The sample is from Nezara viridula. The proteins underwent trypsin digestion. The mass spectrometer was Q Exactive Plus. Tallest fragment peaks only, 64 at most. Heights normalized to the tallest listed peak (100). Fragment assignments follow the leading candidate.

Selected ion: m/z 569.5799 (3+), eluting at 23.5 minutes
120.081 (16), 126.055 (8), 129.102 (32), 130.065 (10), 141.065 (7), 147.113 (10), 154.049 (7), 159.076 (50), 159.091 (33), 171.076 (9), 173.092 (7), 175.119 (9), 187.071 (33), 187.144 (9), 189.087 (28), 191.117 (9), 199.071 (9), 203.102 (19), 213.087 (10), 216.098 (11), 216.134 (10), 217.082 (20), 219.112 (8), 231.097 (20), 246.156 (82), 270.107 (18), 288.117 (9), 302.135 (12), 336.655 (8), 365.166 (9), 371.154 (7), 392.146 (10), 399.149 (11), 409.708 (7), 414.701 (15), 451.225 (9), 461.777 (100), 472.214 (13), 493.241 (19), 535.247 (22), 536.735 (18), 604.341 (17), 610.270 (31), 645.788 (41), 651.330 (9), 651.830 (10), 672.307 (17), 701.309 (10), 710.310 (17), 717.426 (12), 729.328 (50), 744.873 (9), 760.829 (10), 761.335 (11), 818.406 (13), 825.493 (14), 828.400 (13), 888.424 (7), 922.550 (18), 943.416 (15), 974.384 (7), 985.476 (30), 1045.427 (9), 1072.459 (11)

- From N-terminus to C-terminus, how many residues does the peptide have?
  The peptide is 16 residues long.

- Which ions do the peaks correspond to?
  * 175.119 = y(1)
* 246.156 = y(2)
* 535.247 = y(5)
* 672.307 = y(6)
* 336.655 = y(6)^2
* 729.328 = y(7)
* 365.166 = y(7)^2
* 828.400 = y(8)
* 414.701 = y(8)^2
* 943.416 = y(9)
* 472.214 = y(9)^2
* 1072.459 = y(10)
* 536.735 = y(10)^2
* 610.270 = y(11)^2
* 645.788 = y(12)^2
* 710.310 = y(13)^2
* 760.829 = y(14)^2
* 187.071 = b(2)
* 288.117 = b(3)
* 216.098 = y(4)-17^2
* 701.309 = y(13)-18^2
* 270.107 = b(3)-18
* 399.149 = b(4)-18
* 159.076 = a(2)
* 173.092 = int. AT
* 191.117 = int. AF-28
* 203.102 = int. TE-28
* 213.087 = int. TE-18
* 219.112 = int. AF
* 231.097 = int. TE
* 302.135 = int. ATE
* 392.146 = int. FED
* 120.081 = F immonium
* 761.335 = y(14)^2 M+1

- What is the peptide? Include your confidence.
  {"DATEAFEDVGHSSDAR": "99%"}